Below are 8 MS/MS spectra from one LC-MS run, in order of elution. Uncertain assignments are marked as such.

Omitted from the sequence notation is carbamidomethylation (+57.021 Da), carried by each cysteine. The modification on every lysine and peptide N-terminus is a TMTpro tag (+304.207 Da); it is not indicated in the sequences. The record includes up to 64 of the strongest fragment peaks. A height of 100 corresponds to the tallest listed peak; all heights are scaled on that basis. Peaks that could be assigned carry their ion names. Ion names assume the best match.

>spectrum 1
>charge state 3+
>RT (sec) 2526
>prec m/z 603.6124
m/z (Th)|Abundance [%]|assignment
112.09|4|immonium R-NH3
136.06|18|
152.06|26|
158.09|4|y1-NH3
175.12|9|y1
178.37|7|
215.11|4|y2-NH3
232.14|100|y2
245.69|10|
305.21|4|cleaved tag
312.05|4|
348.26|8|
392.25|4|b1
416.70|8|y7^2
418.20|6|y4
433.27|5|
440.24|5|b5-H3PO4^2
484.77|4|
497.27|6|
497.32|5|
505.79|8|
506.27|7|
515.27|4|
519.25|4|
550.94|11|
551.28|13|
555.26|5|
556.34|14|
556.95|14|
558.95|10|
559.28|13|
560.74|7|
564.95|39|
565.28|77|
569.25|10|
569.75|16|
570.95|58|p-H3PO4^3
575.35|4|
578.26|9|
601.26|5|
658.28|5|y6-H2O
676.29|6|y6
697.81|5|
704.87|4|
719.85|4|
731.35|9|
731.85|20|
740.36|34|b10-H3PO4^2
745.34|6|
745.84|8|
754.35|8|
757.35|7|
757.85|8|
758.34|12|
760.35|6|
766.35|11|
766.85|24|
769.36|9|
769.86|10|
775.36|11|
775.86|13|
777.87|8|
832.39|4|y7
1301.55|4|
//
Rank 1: SFS(+79.97)RDREEADGR (0.70); or S(+79.97)FSRDREEADGR (0.30)
These differ only in where the modification sits.
Protein: Leiomodin-1 (Lmod1, Q8BVA4)
Residues: 133-144

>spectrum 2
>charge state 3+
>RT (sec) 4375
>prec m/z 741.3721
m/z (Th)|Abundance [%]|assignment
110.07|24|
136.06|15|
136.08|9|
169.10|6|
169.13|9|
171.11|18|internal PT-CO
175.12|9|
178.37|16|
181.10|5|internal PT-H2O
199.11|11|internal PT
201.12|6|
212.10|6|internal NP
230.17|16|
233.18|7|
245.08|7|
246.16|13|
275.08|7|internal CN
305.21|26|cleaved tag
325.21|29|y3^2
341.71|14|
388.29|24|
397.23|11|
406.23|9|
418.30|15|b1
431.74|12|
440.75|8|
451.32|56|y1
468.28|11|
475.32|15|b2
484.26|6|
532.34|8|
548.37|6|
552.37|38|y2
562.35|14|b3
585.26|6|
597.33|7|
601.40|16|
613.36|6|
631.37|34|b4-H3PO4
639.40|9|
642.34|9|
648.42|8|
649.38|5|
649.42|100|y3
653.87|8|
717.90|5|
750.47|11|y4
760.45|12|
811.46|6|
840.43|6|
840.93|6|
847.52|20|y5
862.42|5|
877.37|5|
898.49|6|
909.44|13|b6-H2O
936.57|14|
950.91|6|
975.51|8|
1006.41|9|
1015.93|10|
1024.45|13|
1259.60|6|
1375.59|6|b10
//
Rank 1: LGSS(+79.97)PTSSCNPTPTK (0.50); or LGSSPTS(+79.97)SCNPTPTK (0.20); or LGSSPTSS(+79.97)CNPTPTK (0.15); or LGSSPT(+79.97)SSCNPTPTK (0.10)
These differ only in where the modification sits.
Protein: Cytospin-B (Specc1, Q5SXY1)
Residues: 130-144

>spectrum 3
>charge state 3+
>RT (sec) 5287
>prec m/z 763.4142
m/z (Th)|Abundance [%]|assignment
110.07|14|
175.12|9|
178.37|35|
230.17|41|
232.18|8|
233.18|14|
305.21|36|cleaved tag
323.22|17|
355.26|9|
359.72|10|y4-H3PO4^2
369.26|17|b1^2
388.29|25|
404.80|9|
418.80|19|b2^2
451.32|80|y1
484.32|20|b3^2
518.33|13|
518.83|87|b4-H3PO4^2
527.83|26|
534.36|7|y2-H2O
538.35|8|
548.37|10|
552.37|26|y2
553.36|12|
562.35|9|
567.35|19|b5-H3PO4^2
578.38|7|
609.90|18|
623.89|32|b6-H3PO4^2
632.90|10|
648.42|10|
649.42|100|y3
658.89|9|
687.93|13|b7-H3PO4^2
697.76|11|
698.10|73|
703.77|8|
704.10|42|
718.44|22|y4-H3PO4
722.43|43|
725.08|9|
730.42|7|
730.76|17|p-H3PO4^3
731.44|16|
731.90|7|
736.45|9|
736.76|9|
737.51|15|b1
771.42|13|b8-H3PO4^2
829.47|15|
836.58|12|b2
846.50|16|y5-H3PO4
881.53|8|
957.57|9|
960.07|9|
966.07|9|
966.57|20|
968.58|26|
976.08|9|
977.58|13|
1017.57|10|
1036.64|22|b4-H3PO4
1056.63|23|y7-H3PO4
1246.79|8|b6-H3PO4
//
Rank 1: KVMS(+79.97)PLQS(+79.97)PTK (0.99)
PTMs: phosphorylation on S4 and phosphorylation on S8
Chemical formula: C77[13C]21H171N17[15N]6O31P2S
Mass error: -1.1 ppm
Protein: Pleckstrin homology domain-containing family A member 7 (Plekha7, Q3UIL6)
Residues: 897-907
Order not fixed by the main ion series: S4-S8

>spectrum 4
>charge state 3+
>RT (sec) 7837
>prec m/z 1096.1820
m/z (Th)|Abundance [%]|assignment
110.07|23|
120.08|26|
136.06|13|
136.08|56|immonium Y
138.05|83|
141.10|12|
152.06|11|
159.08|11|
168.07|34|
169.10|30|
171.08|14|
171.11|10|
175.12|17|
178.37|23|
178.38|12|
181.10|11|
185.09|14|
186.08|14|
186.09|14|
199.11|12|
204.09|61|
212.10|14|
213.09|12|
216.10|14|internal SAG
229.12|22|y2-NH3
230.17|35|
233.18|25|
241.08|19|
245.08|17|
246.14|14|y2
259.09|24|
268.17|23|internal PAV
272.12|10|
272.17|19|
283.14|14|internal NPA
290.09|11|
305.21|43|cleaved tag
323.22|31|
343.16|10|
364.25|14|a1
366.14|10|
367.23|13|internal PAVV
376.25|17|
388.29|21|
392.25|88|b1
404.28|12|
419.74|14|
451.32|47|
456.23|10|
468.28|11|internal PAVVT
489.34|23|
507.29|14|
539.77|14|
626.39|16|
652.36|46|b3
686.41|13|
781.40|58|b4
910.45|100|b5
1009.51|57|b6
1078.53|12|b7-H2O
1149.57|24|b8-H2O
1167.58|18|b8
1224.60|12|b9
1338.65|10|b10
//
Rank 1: SPYEEVSAGNGSSS(+79.97)LSYTNPAVVTTSANL (0.15); or SPYEEVSAGNGSSSLS(+79.97)YTNPAVVTTSANL (0.15); or SPYEEVSAGNGS(+79.97)SSLSYTNPAVVTTSANL (0.15); or SPYEEVSAGNGSS(+79.97)SLSYTNPAVVTTSANL (0.10)
These differ only in where the modification sits.

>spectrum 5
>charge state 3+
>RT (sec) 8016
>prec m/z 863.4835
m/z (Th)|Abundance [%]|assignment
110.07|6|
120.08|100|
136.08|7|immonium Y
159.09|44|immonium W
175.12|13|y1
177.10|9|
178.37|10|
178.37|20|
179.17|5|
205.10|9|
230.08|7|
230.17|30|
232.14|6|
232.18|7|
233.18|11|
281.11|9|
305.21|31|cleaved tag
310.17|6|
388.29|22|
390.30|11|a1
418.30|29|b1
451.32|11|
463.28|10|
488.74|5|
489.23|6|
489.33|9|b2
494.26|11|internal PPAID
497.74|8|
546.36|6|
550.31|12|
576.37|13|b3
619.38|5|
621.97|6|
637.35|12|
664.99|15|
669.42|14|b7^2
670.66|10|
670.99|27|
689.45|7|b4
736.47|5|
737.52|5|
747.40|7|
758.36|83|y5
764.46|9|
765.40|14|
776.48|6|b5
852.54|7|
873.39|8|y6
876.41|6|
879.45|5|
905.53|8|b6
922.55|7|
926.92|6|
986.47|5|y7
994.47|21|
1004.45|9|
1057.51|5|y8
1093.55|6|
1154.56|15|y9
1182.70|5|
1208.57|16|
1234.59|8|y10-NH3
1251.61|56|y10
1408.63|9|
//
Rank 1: LASLSEKPPAIDWAYYR (0.99)
PTMs: only the fixed ones
Chemical formula: C109[13C]14H188N24[15N]4O32
Mass error: -0.3 ppm
Protein: ATP synthase peripheral stalk subunit d, mitochondrial (Atp5pd, Q9DCX2)
Residues: 42-58
Order not fixed by the main ion series: W13-Y16

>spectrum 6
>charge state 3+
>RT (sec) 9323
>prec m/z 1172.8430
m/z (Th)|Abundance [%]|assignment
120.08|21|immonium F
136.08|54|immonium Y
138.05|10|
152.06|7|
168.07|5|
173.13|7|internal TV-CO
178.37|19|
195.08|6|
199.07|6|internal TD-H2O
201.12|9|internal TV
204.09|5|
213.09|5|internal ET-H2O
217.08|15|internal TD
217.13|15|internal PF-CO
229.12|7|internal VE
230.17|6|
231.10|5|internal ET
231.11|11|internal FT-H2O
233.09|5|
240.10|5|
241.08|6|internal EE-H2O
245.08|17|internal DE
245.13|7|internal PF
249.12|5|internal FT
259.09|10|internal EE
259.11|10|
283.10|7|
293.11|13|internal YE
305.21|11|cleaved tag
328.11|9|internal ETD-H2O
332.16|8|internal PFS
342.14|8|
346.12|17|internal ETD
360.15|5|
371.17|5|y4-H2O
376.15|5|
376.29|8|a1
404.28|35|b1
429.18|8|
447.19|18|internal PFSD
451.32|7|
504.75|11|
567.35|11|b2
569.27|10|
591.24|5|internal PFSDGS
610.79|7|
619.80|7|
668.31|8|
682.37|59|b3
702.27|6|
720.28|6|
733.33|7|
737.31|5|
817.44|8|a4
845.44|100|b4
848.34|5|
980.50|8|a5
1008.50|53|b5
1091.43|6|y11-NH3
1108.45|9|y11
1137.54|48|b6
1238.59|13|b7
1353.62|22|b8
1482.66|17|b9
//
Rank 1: VYDYYETDEFTVEEYSAPFSDGSEQGNA (0.90)
PTMs: only the fixed ones
Chemical formula: C150[13C]7H215N31[15N]2O59
Mass error: +1.7 ppm
Protein: Pregnancy zone protein (Pzp, Q61838)
Residues: 1468-1495
Order not fixed by the main ion series: F10-A17, P18-A28

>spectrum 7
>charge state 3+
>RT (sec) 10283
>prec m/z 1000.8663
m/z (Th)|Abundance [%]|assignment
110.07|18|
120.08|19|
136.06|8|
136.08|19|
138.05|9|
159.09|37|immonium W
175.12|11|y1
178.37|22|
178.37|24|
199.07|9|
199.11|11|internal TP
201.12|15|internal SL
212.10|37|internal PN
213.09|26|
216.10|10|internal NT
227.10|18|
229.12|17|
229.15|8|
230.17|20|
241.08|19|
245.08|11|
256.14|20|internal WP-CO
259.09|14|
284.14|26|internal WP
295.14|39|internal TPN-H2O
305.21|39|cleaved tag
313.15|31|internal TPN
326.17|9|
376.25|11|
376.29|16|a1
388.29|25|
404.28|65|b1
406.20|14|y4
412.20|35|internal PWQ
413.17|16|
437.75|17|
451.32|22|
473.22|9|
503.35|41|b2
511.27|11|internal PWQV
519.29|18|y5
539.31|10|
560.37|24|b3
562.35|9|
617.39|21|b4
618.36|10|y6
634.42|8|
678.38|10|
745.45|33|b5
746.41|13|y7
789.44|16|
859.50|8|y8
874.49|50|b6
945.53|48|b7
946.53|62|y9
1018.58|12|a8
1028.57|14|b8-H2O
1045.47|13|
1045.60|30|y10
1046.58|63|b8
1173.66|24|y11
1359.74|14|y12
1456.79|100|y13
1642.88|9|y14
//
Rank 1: VVGGQEATPNTWPWQVSLQVLSSGR (0.99)
PTMs: only the fixed ones
Chemical formula: C128[13C]7H211N35[15N]2O40
Mass error: -0.6 ppm
Protein: Chymotrypsin-like elastase family member 2A (Cela2a, P05208)
Residues: 31-55
Order not fixed by the main ion series: P9-T11, S22-G24

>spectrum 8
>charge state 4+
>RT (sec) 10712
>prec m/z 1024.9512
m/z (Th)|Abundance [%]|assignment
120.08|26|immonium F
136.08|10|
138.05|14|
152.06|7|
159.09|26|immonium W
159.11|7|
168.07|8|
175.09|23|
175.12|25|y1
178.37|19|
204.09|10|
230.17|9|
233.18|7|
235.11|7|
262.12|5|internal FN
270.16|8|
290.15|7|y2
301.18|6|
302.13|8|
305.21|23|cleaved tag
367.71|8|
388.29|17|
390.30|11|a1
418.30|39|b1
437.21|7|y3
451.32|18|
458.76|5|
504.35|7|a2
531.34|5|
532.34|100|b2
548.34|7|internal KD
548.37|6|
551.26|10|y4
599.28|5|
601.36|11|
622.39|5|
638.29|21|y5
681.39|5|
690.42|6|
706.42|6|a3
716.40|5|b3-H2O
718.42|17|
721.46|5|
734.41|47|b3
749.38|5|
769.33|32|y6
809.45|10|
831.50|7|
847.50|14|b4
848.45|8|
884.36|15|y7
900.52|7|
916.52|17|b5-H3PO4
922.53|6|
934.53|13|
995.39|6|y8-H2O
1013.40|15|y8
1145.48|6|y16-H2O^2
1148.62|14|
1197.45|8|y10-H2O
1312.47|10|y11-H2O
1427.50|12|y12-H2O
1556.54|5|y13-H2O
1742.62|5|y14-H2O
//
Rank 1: LNW(+15.99)LS(+79.97)VDFNNWKDWEDDSDEDMSNFDR (0.99)
PTMs: oxidation on W3 and phosphorylation on S5
Chemical formula: C164[13C]14H253N40[15N]4O63PS
Mass error: +0.0 ppm
Protein: Prostaglandin E synthase 3 (Ptges3, Q9R0Q7)
Residues: 96-122
Order not fixed by the main ion series: S5-D19

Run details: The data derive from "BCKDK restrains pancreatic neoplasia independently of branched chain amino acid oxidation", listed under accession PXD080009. The biological source of the sample is Mus musculus. Pancreas ground under liquid nitrogen, lysed with SDC, S-trap tryptic digestion, TMTpro 16-plex labelling, Fe-NTA phosphopeptide enrichment, nanoLC Orbitrap Fusion Lumos with FAIMS, DDA hrMS2. Cleavage enzyme: trypsin. Precursors were fragmented using HCD; instrument: Orbitrap Fusion Lumos.